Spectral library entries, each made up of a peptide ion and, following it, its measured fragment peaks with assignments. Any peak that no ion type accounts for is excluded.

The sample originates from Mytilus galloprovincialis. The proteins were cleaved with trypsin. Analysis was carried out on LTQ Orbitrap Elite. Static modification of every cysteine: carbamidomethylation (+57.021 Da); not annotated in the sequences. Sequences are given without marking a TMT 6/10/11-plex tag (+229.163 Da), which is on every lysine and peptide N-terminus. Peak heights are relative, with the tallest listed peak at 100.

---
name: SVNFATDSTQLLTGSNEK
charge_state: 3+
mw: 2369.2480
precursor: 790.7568
m_z: [120.081, 230.170, 376.276, 416.269, 530.314, 601.346, 677.383, 706.389, 720.421, 748.419, 763.415, 864.463, 964.490, 977.539, 1051.518]
I: [21, 100, 27, 11, 49, 11, 52, 11, 9, 50, 34, 46, 30, 9, 9]
ann: ["imm. F", "whole tag", "y1", "b2", "b3", "y3-H2O", "b4", "y4", "a5", "b5", "y5", "y6", "b7", "y7", "b8"]
Estimated confidence: near certain

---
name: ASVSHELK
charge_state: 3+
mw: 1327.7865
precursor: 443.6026
m_z: [110.071, 197.103, 225.098, 230.170, 239.114, 267.109, 273.212, 301.207, 360.245, 370.229, 376.275, 388.239, 459.313, 469.297, 487.308, 489.359, 546.344, 556.329, 574.339, 600.392, 618.402, 683.405, 711.397, 755.462]
I: [100, 4, 5, 24, 3, 3, 4, 11, 8, 2, 34, 39, 21, 4, 36, 39, 13, 20, 65, 8, 31, 6, 7, 5]
ann: ["imm. H", "internal SH-CO", "internal SH", "whole tag", "internal HE-CO", "internal HE", "a1", "b1", "a2", "b2-H2O", "y1", "b2", "a3", "b3-H2O", "b3", "y2", "a4", "b4-H2O", "b4", "y3-H2O", "y3", "a5", "b5", "y4"]
Estimated confidence: near certain

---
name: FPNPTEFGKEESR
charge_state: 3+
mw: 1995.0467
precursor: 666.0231
m_z: [120.081, 175.119, 230.170, 262.151, 349.244, 377.239, 560.337, 588.334, 1064.556, 1081.576, 1210.618, 1408.727, 1619.822]
I: [9, 12, 100, 17, 32, 35, 6, 25, 6, 6, 8, 33, 21]
ann: ["imm. F", "y1", "whole tag", "y2", "a1", "b1", "a3", "b3", "y7-NH3", "y7", "y8", "y10", "y12"]
Estimated confidence: near certain

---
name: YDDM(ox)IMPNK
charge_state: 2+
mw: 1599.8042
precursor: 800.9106
m_z: [136.076, 230.170, 365.239, 376.276, 393.233, 480.265, 490.319, 508.260, 587.371, 595.293, 623.288, 706.325, 718.411, 770.323, 819.407, 914.532, 950.448]
I: [6, 100, 26, 21, 13, 5, 10, 23, 76, 14, 80, 36, 26, 11, 35, 8, 14]
ann: ["imm. Y", "whole tag", "a1", "y1", "b1", "a2", "y2", "b2", "y3", "a3", "b3", "b4-CH4SO", "y4", "b4", "b5-CH4SO", "y6-CH4SO", "b6-CH4SO"]
Estimated confidence: near certain